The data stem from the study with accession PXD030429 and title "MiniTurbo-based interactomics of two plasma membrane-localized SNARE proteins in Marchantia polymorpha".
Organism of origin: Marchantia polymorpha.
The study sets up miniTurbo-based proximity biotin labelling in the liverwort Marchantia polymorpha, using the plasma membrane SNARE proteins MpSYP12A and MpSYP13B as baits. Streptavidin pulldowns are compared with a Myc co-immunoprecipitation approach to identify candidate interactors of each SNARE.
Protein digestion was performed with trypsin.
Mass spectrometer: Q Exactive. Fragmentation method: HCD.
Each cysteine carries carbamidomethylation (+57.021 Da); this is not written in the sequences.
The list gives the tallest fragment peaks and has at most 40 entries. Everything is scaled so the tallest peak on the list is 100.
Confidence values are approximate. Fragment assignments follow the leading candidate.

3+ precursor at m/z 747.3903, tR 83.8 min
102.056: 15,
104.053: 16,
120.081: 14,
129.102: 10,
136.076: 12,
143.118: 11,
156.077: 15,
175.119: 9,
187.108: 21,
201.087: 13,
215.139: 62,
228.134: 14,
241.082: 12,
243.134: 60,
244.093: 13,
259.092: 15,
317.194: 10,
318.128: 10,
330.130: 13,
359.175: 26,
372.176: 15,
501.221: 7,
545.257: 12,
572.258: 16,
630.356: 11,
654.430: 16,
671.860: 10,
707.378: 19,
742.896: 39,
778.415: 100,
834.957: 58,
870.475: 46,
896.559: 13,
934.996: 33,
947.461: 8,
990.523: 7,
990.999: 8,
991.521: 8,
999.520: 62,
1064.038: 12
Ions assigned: 175.119 y1, 317.194 y3, 630.356 y6, 671.860 y12(2+), 707.378 y13(2+), 742.896 y14(2+), 778.415 y15(2+), 834.957 y16(2+), 870.475 y17(2+), 934.996 y18(2+), 999.520 y19(2+), 1064.038 y20(2+), 243.134 b2, 372.176 b3, 501.221 b4, 572.258 b5, 990.999 y19-NH3(2+), 215.139 a2, 201.087 int(EA), 241.082 int(EE-H2O), 259.092 int(EE), 330.130 int(EEA), 102.056 E immonium
Peptide: LEEEAIAAANRAELEALEAAR (0.99)
Mods: none; Formula: C94H158N28O35; Monoisotopic mass: 2239.1444 Da; Explained intensity: 74%; Backbone bonds with an ion: 12 of 20; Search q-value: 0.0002; Order not shown by the fragments: N10-E15, A16-E18